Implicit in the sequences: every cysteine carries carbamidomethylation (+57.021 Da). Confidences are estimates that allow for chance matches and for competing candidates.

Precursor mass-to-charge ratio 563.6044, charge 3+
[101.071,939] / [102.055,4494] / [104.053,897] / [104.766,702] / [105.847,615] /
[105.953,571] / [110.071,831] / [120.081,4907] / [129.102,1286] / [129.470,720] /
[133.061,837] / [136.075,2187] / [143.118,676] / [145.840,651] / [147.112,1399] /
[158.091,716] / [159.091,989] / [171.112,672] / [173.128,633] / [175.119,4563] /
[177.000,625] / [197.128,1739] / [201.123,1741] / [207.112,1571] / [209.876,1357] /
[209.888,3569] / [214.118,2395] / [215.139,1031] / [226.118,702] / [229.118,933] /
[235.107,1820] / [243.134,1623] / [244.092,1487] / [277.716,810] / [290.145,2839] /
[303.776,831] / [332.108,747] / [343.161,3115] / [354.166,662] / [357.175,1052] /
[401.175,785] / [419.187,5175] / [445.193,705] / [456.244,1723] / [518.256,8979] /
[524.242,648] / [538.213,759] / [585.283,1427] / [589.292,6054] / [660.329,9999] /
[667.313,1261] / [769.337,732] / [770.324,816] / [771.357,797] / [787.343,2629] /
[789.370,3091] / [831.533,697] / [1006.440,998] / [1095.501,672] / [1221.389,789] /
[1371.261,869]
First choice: VNELESDLEAAVEDR
Estimated confidence: 99%
Error: +0.8 ppm
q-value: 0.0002
Neutral mass: 1687.791 Da
Peak identities: 175.12 (y1 +R), 290.15 (y2 +D), 419.19 (y3 +E), 518.26 (y4 +V), 589.29 (y5 +A), 660.33 (y6 +A), 789.37 (y7 +E), 214.12 (b2 +VN), 343.16 (b3 +E), 456.24 (b4 +L), 585.28 (b5 +E), 787.34 (b7 +SD), 158.09 (y1-NH3), 401.18 (y3-H2O), 771.36 (y7-H2O), 769.34 (b7-H2O), 770.32 (b7-NH3), 143.12 (internal AV-CO), 171.11 (internal AV), 201.12 (internal DL-CO), 215.14 (internal EL-CO), 229.12 (internal DL), 243.13 (internal EL), 244.09 (internal NE), 332.11 (internal ESD), 357.18 (internal NEL), 445.19 (internal LESD), 102.06 (immonium E)

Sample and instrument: Organism: Actinia fragacea. Conditions of this sample: extract: SDT buffer protein extract, trypsin digest. The protease used was trypsin. For these measurements the instrument was Q Exactive HF.